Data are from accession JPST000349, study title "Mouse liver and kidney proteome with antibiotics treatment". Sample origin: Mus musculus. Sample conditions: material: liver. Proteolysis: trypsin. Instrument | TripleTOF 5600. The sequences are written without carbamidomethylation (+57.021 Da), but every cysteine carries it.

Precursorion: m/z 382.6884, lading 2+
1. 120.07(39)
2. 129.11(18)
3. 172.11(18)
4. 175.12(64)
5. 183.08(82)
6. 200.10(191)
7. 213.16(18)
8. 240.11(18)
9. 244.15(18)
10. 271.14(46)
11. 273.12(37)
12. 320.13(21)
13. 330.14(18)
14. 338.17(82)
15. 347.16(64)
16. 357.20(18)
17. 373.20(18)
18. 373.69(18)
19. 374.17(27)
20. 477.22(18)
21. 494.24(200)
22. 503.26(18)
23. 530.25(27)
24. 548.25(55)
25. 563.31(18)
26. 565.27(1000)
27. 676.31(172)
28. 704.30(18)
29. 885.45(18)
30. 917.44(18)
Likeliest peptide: AQAFGDR, probability 0.95
Modified residues: none
Calculated monoisotopic mass: 763.3613 Da
Precursor mass error: +1.2 ppm
Matched intensity: 84%
Cleavages seen: 3 of 6
Protein: Apolipoprotein E (Apoe, P08226)
Position in protein: 217-223
Neutral mass: 763.362 Da
Peak labels: [(347.16, "y3"), (494.24, "y4"), (565.27, "y5"), (200.10, "b2"), (271.14, "b3"), (273.12, "y2-NH3"), (330.14, "y3-NH3"), (548.25, "y5-NH3"), (676.31, "y6-NH3"), (338.17, "y6-H2O^2"), (183.08, "b2-NH3"), (172.11, "a2"), (373.69, "precursor-H2O^2"), (374.17, "precursor-NH3^2")]